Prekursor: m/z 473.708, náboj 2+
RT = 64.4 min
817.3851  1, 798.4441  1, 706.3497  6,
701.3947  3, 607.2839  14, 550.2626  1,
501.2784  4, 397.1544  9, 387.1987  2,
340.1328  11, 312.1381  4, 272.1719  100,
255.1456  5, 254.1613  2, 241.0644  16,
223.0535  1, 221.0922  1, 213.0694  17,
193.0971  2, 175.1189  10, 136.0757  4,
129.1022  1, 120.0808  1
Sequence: C[+39.9949]PVGYDPR
How sure: 0.75
Observed mass: 945.401 Da
Peak annotations:
m/z 136.0757: Imm-Y
m/z 175.1189: y1
m/z 193.0971: internal GY-CO
m/z 213.0694: a2
m/z 221.0922: internal GY
m/z 223.0535: b2-H2O
m/z 241.0644: b2
m/z 254.1613: y2-H2O
m/z 255.1456: y2-NH3
m/z 272.1719: y2
m/z 312.1381: a3
m/z 340.1328: b3
m/z 387.1987: y3
m/z 397.1544: b4
m/z 550.2626: y4
m/z 607.2839: y5
m/z 706.3497: y6

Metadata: Sample conditions: organism: Cuerna striata; material: spermatostyles (pooled from several males); extract: SDS-PAGE gel slice, in-gel tryptic digest; fraction: gel slice 2. Digestion enzyme: trypsin. The mass spectrometer was Orbitrap Fusion Lumos.